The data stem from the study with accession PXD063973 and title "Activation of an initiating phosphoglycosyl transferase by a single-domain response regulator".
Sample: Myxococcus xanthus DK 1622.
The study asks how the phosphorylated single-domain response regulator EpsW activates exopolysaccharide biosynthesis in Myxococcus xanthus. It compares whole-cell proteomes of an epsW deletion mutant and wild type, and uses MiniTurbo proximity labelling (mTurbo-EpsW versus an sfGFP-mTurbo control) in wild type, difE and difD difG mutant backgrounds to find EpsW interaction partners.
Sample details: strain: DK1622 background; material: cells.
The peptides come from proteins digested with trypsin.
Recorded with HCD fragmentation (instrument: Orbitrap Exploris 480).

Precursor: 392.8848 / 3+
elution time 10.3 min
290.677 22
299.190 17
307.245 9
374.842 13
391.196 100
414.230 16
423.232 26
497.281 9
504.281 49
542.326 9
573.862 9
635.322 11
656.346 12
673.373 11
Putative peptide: KKVGEMISER (prob. 90%)
Modified residues: none | Backbone bonds with an ion: 3 of 9 | Protein match: Elongation factor Ts (tsf, Q1D1I0) | Protein's organism: Myxococcus xanthus | Observed mass: 1175.633 Da
Ions assigned:
290.677 22 (unknown)
299.190 17 (unknown)
307.245 9 (unknown)
374.842 13 (unknown)
391.196 100 (y3)
414.230 16 (unknown)
423.232 26 (unknown)
497.281 9 (unknown)
504.281 49 (y4)
542.326 9 (unknown)
573.862 9 (unknown)
635.322 11 (y5)
656.346 12 (b6-NH3)
673.373 11 (b6)